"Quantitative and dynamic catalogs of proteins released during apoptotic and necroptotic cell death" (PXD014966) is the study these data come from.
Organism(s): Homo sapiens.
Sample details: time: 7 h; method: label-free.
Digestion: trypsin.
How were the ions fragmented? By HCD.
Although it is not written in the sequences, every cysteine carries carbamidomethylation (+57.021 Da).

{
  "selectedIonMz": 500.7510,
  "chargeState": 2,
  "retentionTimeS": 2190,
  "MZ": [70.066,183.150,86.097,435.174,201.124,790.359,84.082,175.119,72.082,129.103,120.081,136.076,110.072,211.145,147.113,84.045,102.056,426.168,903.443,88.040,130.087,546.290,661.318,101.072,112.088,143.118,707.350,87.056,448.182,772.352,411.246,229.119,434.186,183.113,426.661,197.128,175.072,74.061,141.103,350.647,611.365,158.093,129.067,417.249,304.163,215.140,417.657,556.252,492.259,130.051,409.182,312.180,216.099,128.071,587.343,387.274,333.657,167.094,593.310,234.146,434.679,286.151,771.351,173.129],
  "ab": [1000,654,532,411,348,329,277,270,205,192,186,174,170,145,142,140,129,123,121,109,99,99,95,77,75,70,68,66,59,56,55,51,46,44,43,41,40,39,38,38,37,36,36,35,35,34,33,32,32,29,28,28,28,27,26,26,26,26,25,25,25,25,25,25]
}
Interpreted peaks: 175.119 (y1) | 304.163 (y2) | 417.249 (y3) | 546.290 (y4) | 661.318 (y5) | 790.359 (y6) | 903.443 (y7) | 211.145 (b2) | 158.093 (y1-NH3) | 286.151 (y2-H2O) | 772.352 (y6-H2O) | 183.150 (a2) | 70.066 (Imm-P) | 84.045 (Imm-E-H2O) | 86.097 (Imm-L/I) | 88.040 (Imm-D) | 102.056 (Imm-E) | 112.088 (Imm-R-NH3)
Interpretation: PIEDEIER
Posterior probability: 99%
Formula: C42H69N11O17; Monoisotopic mass: 999.4873 Da; Precursor mass error: +0.2 ppm; Share of listed intensity explained: 51%; Cleavages seen: 7 of 7; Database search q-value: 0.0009; Organism: Homo sapiens; Observed mass: 999.487 Da